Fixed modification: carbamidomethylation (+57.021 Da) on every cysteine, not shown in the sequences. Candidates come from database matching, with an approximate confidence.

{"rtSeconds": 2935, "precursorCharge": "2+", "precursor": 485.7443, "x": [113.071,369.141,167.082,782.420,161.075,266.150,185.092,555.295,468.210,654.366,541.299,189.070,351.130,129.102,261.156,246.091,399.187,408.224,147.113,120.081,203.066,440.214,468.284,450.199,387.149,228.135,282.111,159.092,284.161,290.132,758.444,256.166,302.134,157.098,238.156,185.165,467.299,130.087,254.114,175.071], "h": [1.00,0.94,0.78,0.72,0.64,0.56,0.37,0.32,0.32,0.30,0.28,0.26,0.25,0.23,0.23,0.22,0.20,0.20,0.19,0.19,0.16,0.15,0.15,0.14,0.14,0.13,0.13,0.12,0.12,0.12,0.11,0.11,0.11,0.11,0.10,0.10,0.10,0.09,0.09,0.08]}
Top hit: GMGAVFFNK, 99%
Chemical formula: C45H67N11O11S
Calculated mass: 969.4742 Da
Error: -0.2 ppm
Share of listed intensity explained: 35%
Protein match: Mitochondrial 10-formyltetrahydrofolate dehydrogenase (Aldh1l2, Q8K009)
Residues: 716-724
Protein's organism: Mus musculus
Identified fragments:
immonium F 120.081
y1-H2O 129.102
y1-NH3 130.087
y1 147.113
a2 161.075
b2 189.070
internal GAV 228.135
b3 246.091
y2 261.156
y3 408.224
y4 555.295
y5 654.366
y7 782.420

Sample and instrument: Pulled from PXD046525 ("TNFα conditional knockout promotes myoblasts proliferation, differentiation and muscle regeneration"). The sample material stems from Mus musculus. Sample details: material: primary myoblasts; genotype: floxed control (Tnf flox); time: 2 days differentiation; extract: cytoplasmic protein fraction. Protease for the digest: trypsin. Data were collected with HCD fragmentation on Orbitrap Exploris 480.